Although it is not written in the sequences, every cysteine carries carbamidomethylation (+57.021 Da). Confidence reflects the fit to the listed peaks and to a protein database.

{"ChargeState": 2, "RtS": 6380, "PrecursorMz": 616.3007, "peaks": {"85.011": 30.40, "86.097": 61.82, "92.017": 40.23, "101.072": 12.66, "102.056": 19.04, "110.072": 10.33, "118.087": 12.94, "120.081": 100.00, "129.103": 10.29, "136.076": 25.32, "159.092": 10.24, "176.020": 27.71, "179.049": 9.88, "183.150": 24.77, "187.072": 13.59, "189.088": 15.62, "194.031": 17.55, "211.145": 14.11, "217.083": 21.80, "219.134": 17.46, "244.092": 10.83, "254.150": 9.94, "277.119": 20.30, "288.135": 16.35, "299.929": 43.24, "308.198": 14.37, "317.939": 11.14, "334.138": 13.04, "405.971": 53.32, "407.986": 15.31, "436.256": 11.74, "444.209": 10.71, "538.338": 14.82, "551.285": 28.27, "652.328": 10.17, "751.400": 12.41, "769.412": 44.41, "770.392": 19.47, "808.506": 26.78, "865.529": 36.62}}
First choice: EGFEPPIQDTV
Match confidence: 99%
Modifications: none | Molecular formula: C55H82N12O20 | Mass error: +8.1 ppm | Bonds covered: 5 of 10 | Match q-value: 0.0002 | Protein: Small ribosomal subunit protein eS1 (v1g242621, A7S3J7) | Taxon: Nematostella vectensis | Stretches of unproven order: E1-G2, P5-D9
Explained peaks: 118.087 -> y1, 219.134 -> y2, 769.412 -> y7, 187.072 -> b2, 334.138 -> b3, 444.209 -> y4-H2O, 751.400 -> y7-H2O, 102.056 -> a1, 308.198 -> internal PPI, 436.256 -> internal PPIQ, 551.285 -> internal PPIQD, 652.328 -> internal PPIQDT, 86.097 -> imm. L/I, 101.072 -> imm. Q, 120.081 -> imm. F

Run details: The origin of the sample is Nematostella vectensis. Sample details: material: whole polyps (3 females pooled); strain: North Carolina population; treatment: control (20 °C, normal conditions). Proteins were cut into peptides with trypsin. How were the spectra acquired? On Q Exactive, using HCD.